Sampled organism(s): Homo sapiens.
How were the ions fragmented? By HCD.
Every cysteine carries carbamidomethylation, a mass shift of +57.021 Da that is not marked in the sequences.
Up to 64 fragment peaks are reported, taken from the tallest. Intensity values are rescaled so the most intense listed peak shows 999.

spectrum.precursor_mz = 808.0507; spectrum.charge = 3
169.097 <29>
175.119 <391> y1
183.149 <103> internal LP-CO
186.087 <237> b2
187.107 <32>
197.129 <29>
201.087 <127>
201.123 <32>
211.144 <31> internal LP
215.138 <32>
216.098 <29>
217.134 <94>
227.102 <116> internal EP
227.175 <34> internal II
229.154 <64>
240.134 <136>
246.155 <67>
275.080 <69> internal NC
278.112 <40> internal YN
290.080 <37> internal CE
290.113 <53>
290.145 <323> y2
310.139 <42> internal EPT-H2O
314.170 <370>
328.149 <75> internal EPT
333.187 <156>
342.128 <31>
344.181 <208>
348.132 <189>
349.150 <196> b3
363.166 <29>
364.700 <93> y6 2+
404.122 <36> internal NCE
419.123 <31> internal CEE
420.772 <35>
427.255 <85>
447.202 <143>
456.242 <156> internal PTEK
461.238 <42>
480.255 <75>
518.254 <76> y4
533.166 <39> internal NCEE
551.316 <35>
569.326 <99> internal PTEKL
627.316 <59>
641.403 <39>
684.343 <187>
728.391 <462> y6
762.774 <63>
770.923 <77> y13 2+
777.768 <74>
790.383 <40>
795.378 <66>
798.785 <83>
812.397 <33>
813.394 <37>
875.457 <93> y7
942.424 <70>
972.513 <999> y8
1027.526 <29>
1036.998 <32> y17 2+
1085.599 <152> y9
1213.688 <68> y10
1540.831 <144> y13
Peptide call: NAYNCEEPTEKLPFPIIDDR via the M+1 peak [highly likely]
Modified residues: only the fixed ones
Share of listed intensity explained: 59%
Neutral mass: 2421.130 Da (M+1 peak)
Stretches of unproven order: N1-A2, N4-E7, P8-E10, P15-I16, I17-D18